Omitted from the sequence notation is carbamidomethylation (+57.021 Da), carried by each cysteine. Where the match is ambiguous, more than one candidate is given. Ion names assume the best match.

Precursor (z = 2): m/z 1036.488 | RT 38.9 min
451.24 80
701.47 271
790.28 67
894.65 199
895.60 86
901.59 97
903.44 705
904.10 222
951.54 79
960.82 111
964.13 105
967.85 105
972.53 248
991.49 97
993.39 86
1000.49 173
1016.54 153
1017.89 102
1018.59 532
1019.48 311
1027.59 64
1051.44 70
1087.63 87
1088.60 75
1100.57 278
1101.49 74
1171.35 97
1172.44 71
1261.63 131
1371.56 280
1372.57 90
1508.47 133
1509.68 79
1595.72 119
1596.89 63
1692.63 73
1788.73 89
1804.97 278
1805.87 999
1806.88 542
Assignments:
- 451.24: y4
- 701.47: y6
- 901.59: y8
- 972.53: y9
- 1087.63: y10
- 1261.63: y12
- 1508.47: y14
- 1595.72: y15
- 1805.87: y17
- 903.44: y17²⁺
- 967.85: y18²⁺
- 1100.57: b10
- 1171.35: b11
- 1371.56: b13
- 1692.63: b16
- 894.65: y17-H2O²⁺
- 1788.73: b17-H2O
- 951.54: b18-H2O²⁺
- 1027.59: precursor-H2O²⁺
- 1088.60: y10 iso1
- 1101.49: b10 iso1
- 1172.44: b11 iso1
- 1372.57: b13 iso1
- 1596.89: y15 iso1
- 1806.88: y17 iso1
Call: HEPLSSCSSDATVSYANLK[Label:13C(6)] - 99%
Formula: C80[13C]6H136N24O33S
Bonds covered: 11 of 18
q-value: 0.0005
Source protein: Discoidin domain-containing receptor 2 (Ddr2, Q62371)
Protein positions: 669-687
Taxon: Mus musculus
Measured neutral mass: 2070.961 Da

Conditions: The sample comes from Mus musculus. The sample: strain: TtT/GF; material: cultured cells; silac mix: vehicle (light) and SB431542 TGFβ receptor I inhibitor (heavy); fraction: fraction 6. Protein cleavage by trypsin. What were the spectra measured on? LTQ Orbitrap. Fragment masses are of low resolution, good to about 0.5 m/z.